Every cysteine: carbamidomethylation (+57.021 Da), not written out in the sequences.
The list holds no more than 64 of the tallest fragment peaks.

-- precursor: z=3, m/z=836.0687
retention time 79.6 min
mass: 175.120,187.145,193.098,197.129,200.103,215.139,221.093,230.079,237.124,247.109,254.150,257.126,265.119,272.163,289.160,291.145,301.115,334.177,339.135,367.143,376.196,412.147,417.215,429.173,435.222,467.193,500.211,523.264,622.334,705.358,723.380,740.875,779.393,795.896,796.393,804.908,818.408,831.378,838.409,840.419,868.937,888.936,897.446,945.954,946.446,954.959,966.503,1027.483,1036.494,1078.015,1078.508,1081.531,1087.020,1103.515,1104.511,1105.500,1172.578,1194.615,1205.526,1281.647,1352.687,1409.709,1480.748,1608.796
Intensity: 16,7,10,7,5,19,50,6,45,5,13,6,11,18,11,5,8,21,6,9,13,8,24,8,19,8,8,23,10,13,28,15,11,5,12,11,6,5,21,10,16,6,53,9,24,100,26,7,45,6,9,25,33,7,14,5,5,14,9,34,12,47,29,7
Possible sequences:
1. YGITYN[Deamidated]GGAQAGASLDKDTVFSNR | near certain, 99%
PTMs: deamidation on N6 | Chemical formula: C108H164N30O39 | Monoisotopic mass: 2505.1772 Da | Mass error: +2.8 ppm | Intensity explained: 89% | Bond coverage: 22 of 23 | Order not shown by the fragments: Y1-G2
Peak identities: 954.959: y19++; 897.446: y18++; 221.093: b2+; 1409.709: y13+; 237.124: internal-TY-CO; 1036.494: y20++; 1281.647: y11+; 1087.020: y21++; 1480.748: y14+; 723.380: y6+; 966.503: y8+; 1081.531: y9+; 946.446: y19-NH3++; 417.215: b4-H2O+; 523.264: y4+; 334.177: b3+; 838.409: y7+; 215.139: internal-IT; 435.222: b4+; 272.163: internal-GIT; 868.937: y17++; 175.120: y1+; 740.875: y14++; 1194.615: y10+; 376.196: y3+; 254.150: internal-GIT-H2O; 705.358: y13++; 1352.687: y12+; 796.393: y15-NH3++; 804.908: y15++; 289.160: y2+; 265.119: internal-TY; 622.334: y5+; 193.098: a2+; 840.419: y16++; 945.954: y19-H2O++; 1078.508: y21-NH3++; 301.115: internal-N[Deamidated]GGA; 187.145: internal-IT-CO; 1027.483: y20-H2O++; 1608.796: y15+; 197.129: internal-IT-H2O; 888.936: y18-NH3++; 1078.015: y21-H2O++; 257.126: internal-GAQ; 230.079: internal-N[Deamidated]GG; 200.103: internal-AQ; 795.896: y15-H2O++; 247.109: internal-TY-H2O

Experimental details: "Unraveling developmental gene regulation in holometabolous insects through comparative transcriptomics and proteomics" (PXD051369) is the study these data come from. The sample comes from Bombyx mori. Recorded for this sample: material: whole animal; time: pupa, day 3 post-pupation; stage: pupa. Proteolytic enzyme: trypsin. MS/MS on Orbitrap Exploris 480, fragmentation by HCD.